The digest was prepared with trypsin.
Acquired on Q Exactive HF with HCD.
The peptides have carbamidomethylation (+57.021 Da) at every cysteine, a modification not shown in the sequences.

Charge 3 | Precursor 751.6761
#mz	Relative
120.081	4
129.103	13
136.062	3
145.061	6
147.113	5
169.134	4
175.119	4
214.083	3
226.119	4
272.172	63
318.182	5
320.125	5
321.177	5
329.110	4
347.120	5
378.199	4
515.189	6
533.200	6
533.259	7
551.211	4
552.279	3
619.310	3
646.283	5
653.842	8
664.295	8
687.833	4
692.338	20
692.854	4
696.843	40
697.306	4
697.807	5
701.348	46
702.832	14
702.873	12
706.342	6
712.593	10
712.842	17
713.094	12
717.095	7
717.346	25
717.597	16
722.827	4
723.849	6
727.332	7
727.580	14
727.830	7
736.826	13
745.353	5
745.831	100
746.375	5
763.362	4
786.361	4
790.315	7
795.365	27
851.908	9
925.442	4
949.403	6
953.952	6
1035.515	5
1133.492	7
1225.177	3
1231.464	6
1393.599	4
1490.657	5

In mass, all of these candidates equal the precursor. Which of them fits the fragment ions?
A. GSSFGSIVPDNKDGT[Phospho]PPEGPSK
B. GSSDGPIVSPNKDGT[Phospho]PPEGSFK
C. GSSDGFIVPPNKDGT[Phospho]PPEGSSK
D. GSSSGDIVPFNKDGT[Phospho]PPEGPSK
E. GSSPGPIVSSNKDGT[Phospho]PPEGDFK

C, i.e. GSSDGFIVPPNKDGT[Phospho]PPEGSSK. Count the b and y ions that match: 3 for A, 6 for B, 17 for C, 4 for D and 3 for E.

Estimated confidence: 99%
Peak annotations: 120.081 (F immonium), 129.103 (y1-H2O), 145.061 (b2), 147.113 (y1), 214.083 (b3-H2O), 318.182 (int. GFI), 320.125 (int. DGF), 321.177 (y3), 329.110 (b4-H2O), 347.120 (b4), 378.199 (y4), 533.200 (b6-H2O), 551.211 (b6), 552.279 (int. PPNKD), 646.283 (b7-H2O), 664.295 (b7), 696.843 (y14-H3PO4++), 697.306 (y13++), 697.807 (y13++ isotope), 701.348 (y7), 736.826 (y14-H2O++), 745.353 (b8-H2O), 745.831 (y14++), 746.375 (y15-H3PO4++), 763.362 (b8), 786.361 (y15-H2O++), 795.365 (y15++), 851.908 (y16++), 925.442 (y17++), 953.952 (y18++), 1393.599 (y13), 1490.657 (y14)